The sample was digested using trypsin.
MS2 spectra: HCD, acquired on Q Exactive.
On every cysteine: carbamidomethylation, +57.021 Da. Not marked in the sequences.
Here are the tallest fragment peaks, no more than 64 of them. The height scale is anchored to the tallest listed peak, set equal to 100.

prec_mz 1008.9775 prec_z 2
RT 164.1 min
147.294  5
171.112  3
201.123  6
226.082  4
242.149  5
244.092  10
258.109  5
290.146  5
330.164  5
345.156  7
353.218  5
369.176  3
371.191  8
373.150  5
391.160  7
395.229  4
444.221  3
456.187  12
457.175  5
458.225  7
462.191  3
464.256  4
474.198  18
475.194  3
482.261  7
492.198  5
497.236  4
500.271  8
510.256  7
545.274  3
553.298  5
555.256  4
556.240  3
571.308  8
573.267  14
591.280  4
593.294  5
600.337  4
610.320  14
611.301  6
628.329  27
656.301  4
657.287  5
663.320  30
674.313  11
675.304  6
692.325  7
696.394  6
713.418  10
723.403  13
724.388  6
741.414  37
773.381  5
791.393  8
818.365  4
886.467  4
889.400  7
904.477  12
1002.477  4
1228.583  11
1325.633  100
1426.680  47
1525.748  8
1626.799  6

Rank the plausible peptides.
ENFTVTPPEIALNEGDDR - 0.99

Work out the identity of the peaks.
201.12 TV internal, 226.08 b2-H2O, 244.09 b2, 290.15 y2, 373.15 b3-H2O, 391.16 b3, 395.23 VTPP internal, 462.19 y4, 474.20 b4-H2O, 573.27 b5-H2O, 591.28 b5, 663.32 y12++, 674.31 b6-H2O, 675.30 b6-NH3, 692.33 b6, 818.37 y7, 889.40 y8, 1002.48 y9, 1228.58 y11, 1325.63 y12, 1426.68 y13, 1525.75 y14, 1626.80 y15

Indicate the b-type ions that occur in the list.
b2, b3, b5 and b6.

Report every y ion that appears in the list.
y2, y4, y7, y8, y9, y11, y12, y13, y14 and y15.

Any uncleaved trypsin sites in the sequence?
Missed sites: 0.